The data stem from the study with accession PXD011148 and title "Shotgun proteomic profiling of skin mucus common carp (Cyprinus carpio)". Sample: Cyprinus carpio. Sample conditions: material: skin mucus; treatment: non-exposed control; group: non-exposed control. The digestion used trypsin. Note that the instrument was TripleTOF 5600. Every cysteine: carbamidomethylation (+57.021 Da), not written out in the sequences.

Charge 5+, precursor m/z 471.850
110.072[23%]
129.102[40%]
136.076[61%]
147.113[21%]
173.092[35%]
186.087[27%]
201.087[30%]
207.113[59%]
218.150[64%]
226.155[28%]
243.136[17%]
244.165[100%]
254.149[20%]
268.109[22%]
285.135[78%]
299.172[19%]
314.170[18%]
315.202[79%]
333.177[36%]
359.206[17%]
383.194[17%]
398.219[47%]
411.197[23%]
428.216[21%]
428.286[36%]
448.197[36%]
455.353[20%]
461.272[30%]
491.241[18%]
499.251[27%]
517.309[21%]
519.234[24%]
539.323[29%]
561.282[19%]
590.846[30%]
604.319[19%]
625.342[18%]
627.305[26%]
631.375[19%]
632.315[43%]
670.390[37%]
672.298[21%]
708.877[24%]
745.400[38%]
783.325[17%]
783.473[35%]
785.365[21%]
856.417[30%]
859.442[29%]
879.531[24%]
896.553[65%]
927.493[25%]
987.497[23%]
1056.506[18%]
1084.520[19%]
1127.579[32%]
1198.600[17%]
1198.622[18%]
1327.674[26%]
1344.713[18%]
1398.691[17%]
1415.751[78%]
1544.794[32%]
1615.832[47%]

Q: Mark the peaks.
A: 147.113 [y1] | 218.150 [y2] | 333.177 [y3] | 461.272 [y4] | 631.375 [y6] | 1344.713 [y12] | 1415.751 [y13] | 1544.794 [y14] | 1615.832 [y15] | 186.087 [b2] | 299.172 [b3] | 428.216 [b4] | 499.251 [b5] | 627.305 [b6] | 129.102 [y1-H2O] | 314.170 [LEA internal]

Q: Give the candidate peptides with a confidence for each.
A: ANLEAQIAEAEERGELAVKDAK
Match confidence: 99%

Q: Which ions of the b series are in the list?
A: b2, b3, b4, b5 and b6.

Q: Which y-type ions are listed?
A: y1, y2, y3, y4, y6, y12, y13, y14 and y15.

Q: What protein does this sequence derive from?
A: Keratin 8 (A0A8C2IJM2), residues 794 to 815 (not unique: other genes encoding it, 38).

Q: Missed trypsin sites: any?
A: Total missed: 2 (after R13 and K19).